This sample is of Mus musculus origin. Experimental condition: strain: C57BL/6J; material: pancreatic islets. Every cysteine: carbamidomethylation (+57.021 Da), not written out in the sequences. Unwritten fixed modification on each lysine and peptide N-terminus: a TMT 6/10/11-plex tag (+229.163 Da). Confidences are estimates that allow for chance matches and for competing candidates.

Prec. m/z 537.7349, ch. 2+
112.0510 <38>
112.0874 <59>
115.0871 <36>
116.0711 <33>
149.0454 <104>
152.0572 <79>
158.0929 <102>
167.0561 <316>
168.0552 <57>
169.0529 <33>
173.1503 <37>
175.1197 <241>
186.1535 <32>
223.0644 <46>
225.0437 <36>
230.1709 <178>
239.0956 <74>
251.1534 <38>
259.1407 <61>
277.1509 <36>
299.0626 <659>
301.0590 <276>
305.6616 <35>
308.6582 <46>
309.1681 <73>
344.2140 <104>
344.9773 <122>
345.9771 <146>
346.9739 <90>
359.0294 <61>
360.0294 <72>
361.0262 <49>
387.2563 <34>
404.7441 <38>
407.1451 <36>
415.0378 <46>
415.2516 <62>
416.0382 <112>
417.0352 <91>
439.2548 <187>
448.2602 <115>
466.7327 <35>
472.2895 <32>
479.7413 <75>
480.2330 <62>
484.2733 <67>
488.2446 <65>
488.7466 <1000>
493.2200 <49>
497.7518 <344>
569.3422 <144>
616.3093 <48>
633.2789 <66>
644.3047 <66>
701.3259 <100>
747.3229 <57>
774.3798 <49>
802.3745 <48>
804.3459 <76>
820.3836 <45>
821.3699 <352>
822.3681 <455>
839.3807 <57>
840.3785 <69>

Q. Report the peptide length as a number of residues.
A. The peptide has 7 residues.

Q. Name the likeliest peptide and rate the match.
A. NAS[+79.9663]CGTR [0.99]

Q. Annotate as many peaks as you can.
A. [(175.1197, "y1+"), (493.2200, "y4+"), (344.2140, "b1+"), (415.2516, "b2+"), (158.0929, "y1-NH3+"), (259.1407, "y2-NH3+"), (633.2789, "y6-H3PO4+"), (484.2733, "b3-H3PO4+"), (644.3047, "b4-H3PO4+"), (701.3259, "b5-H3PO4+"), (802.3745, "b6-H3PO4+"), (387.2563, "a2+"), (488.7466, "precursor-H3PO4++"), (112.0874, "Imm-R-NH3"), (230.1709, "intact tag")]

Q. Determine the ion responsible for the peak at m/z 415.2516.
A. The ion b2+ accounts for m/z 415.2516: the first 2 residues (NA), charge 1+.